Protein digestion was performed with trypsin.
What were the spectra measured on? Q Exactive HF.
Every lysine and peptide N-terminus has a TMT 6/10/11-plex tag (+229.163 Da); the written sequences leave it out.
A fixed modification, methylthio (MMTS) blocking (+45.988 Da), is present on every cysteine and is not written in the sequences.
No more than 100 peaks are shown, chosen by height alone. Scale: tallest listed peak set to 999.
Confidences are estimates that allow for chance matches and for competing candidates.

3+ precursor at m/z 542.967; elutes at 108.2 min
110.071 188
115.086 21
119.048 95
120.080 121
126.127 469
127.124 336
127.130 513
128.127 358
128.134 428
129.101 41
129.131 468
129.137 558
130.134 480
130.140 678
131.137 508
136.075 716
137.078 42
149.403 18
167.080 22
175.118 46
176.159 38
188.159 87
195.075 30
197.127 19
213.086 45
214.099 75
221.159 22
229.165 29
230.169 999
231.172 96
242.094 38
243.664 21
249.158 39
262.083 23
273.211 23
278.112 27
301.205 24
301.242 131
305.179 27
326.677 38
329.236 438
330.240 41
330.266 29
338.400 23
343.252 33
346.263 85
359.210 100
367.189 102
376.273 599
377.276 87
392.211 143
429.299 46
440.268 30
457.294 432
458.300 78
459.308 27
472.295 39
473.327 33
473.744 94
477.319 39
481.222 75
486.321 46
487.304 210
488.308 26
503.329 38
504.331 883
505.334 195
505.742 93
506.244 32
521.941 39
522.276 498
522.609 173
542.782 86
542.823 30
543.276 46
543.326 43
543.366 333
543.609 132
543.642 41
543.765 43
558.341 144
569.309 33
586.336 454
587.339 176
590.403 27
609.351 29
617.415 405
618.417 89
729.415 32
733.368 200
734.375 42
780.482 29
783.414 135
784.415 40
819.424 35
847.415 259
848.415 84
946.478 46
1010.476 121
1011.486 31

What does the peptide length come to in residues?
Peptide length = 9 residues.

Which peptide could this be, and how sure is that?
VQEM[Oxidation]NYIQK [99%]

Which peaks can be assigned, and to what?
376.273 y1; 504.331 y2; 617.415 y3; 780.482 y4; 329.236 b1; 457.294 b2; 586.336 b3; 733.368 b4; 847.415 b5; 1010.476 b6; 486.321 y2-H2O; 487.304 y2-NH3; 440.268 b2-NH3; 569.309 b3-NH3; 783.414 b5-CH4SO; 946.478 b6-CH4SO; 301.242 a1; 429.299 a2; 558.341 a3; 819.424 a5; 262.083 internal M[Oxidation]N; 278.112 internal NY; 136.075 imm Y; 230.169 intact tag; 126.127 reporter; 127.124 reporter; 127.130 reporter; 128.127 reporter; 128.134 reporter; 129.131 reporter; 129.137 reporter; 130.134 reporter; 130.140 reporter; 131.137 reporter; 137.078 imm Y M+1; 231.172 intact tag M+1; 330.240 b1 M+1; 377.276 y1 M+1; 458.300 b2 M+1; 488.308 y2-NH3 M+1; 505.334 y2 M+1; 587.339 b3 M+1; 618.417 y3 M+1; 734.375 b4 M+1; 784.415 b5-CH4SO M+1; 848.415 b5 M+1; 1011.486 b6 M+1

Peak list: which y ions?
y1, y2, y3 and y4.

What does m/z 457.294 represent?
m/z 457.294, ion b2, the first 2 residues (VQ), charge 1+.

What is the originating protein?
Long-chain-fatty-acid--CoA ligase 4 (Acsl4, O35547, Rattus norvegicus), residues 389 to 397.

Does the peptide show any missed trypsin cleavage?
The peptide contains none.